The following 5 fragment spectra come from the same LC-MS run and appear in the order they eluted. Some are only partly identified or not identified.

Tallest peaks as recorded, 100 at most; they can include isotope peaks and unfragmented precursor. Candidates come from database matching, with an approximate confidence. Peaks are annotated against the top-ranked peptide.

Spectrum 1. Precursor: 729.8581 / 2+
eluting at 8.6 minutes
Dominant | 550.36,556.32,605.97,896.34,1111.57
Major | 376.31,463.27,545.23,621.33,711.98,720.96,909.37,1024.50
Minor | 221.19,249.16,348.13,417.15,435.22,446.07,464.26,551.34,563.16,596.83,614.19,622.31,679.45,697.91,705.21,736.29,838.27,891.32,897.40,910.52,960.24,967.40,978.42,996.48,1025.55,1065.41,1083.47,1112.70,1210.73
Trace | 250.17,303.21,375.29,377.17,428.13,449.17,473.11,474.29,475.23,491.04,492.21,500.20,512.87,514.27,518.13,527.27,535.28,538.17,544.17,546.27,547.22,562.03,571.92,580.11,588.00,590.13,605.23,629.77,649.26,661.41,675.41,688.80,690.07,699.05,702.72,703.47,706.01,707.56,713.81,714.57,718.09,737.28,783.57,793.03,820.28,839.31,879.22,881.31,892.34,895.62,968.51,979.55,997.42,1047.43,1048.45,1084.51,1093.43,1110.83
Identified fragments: y1 (376.31); y2 (463.27); y3 (550.36); y4 (621.33); y5 (736.29); y6 (896.34); y7 (967.40); y8 (1024.50); y9 (1111.57); y9^2 (556.32); y10 (1210.73); y10^2 (605.97); b2 (249.16); b3 (348.13); b4 (435.22); b5 (492.21); b6 (563.16); b8 (838.27); b9 (909.37); b10 (996.48); b11 (1083.47); y9-H2O (1093.43); y10-H2O^2 (596.83); b4-H2O (417.15); b5-H2O (474.29); b6-H2O (545.23); b7-H2O (705.21); b8-H2O (820.28); b9-H2O (891.32); b10-H2O (978.42); b11-H2O (1065.41); a2 (221.19); p-H2O^2 (720.96); y1 13C (377.17); b6-H2O 13C (546.27); y3 13C (551.34); y4 13C (622.31); b7-H2O 13C (706.01); y5 13C (737.28); b8 13C (839.31); b9-H2O 13C (892.34); y6 13C (897.40); b9 13C (910.52); y7 13C (968.51); b10-H2O 13C (979.55); b10 13C (997.42); y8 13C (1025.55); b11 13C (1084.51); y9 13C (1112.70)
Assignment: TFVSGAC(cam)DASSK(tmt)
Match confidence: 0.99

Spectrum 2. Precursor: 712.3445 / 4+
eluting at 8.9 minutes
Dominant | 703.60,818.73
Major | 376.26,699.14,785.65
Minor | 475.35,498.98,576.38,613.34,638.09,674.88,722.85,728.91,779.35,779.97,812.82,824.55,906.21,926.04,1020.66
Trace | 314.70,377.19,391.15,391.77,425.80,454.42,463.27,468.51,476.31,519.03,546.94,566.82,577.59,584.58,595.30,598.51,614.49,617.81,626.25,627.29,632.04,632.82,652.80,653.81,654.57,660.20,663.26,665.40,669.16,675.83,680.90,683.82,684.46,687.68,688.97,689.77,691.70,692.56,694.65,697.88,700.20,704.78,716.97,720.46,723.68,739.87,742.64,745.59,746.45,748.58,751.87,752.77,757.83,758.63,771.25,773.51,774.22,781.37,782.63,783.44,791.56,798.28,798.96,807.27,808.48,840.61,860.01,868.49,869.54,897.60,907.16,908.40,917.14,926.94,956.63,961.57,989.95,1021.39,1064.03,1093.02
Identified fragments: y1 (376.26); y2 (475.35); y3 (576.38); y5 (720.46); y16^2 (926.04); b4 (613.34); b6 (781.37); b7 (868.49); y1 13C (377.19); y2 13C (476.31); b4 13C (614.49)
Assignment: (tmt)-APNTPASGANGDGSM(ox)SQTQSGSTVK(tmt) and a sodium ion in place of a proton (+21.982 Da), position not fixed by the fragments
Match confidence: 0.90

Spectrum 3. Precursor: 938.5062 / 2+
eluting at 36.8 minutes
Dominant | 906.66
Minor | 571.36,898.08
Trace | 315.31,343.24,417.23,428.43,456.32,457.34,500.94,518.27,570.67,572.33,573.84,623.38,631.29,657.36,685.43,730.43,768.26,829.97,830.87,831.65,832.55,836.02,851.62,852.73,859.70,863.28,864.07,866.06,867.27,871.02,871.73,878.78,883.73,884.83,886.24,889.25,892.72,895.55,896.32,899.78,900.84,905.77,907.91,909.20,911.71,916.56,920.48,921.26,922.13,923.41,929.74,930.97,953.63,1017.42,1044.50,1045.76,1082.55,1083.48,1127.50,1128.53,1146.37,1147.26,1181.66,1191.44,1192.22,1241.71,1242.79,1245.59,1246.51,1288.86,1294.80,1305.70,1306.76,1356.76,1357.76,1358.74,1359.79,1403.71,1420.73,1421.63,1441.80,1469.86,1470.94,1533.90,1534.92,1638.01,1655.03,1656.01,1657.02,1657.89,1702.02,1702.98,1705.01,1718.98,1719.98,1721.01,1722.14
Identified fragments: y11 (1305.70); b3 (571.36); p-H2O^2 (929.74); b3 13C (572.33); y11 13C (1306.76)
Assignment: (tmt)-IIDNM(ox)GQEVITLER
Match confidence: 0.90

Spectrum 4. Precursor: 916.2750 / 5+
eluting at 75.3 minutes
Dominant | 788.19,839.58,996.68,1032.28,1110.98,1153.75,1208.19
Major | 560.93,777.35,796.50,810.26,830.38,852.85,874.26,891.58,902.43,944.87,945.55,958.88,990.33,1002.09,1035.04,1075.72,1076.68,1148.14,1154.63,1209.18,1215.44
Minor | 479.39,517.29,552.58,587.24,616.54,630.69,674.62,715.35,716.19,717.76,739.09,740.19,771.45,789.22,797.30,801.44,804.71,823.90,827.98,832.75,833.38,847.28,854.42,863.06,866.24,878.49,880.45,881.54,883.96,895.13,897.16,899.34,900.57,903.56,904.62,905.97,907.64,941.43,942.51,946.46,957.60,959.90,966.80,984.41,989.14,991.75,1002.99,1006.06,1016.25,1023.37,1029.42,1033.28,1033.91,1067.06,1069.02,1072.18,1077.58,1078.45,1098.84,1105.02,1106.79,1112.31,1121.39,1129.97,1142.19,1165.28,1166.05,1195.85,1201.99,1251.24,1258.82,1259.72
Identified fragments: y4 (517.29); y12^2 (788.19); y18^2 (1075.72); y27^3 (1076.68); b4 (715.35); b6 (957.60); b17^2 (1165.28); b18^3 (810.26); b23^3 (958.88); y21^3 or b19^3 (839.58); b15^2 or y17^2 (1032.28)
Assignment: K(tmt)DIENQYETQITQIEHEVSSSGQEVQSSAK(tmt)EVTQLR
Match confidence: 0.80

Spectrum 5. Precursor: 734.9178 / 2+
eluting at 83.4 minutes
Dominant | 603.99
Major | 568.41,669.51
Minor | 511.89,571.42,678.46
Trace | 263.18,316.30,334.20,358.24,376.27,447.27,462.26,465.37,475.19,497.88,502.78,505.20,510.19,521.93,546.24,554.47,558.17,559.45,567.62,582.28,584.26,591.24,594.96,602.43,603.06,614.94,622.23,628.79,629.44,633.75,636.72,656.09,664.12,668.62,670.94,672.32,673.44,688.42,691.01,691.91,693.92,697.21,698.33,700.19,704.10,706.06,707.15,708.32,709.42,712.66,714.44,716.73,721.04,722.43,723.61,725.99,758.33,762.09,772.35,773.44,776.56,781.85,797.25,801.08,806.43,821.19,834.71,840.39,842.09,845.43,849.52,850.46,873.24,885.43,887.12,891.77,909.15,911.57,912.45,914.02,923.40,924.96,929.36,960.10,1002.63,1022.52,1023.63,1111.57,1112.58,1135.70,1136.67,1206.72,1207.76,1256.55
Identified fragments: y7 (772.35); b4 (697.21); b7 (1022.52); b8 (1135.70); b8^2 (568.41); b9 (1206.72); a4 or b10^2 (669.51); p-H2O^2 (725.99); b4 13C (698.33); y7 13C (773.44); b7 13C (1023.63); b8 13C (1136.67); b9 13C (1207.76)
Assignment: (tmt)-QPELPEVIAML
Match confidence: 0.90

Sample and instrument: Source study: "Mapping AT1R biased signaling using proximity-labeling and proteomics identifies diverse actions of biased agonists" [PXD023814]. The biological source of the sample is Homo sapiens. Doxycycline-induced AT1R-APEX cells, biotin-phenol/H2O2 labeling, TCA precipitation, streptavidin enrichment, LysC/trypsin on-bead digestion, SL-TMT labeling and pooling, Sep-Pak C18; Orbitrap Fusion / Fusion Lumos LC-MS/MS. Conditions of this sample: material: cells (streptavidin-enriched proximity-labeled proteins); genotype: doxycycline-inducible AT1R-APEX overexpression; extract: biotin-streptavidin enrichment; method: TMT multiplexed labeling, Orbitrap. The digestion used trypsin. MS/MS fragmentation: CID. MS2 resolution: low (0.5 m/z tolerance).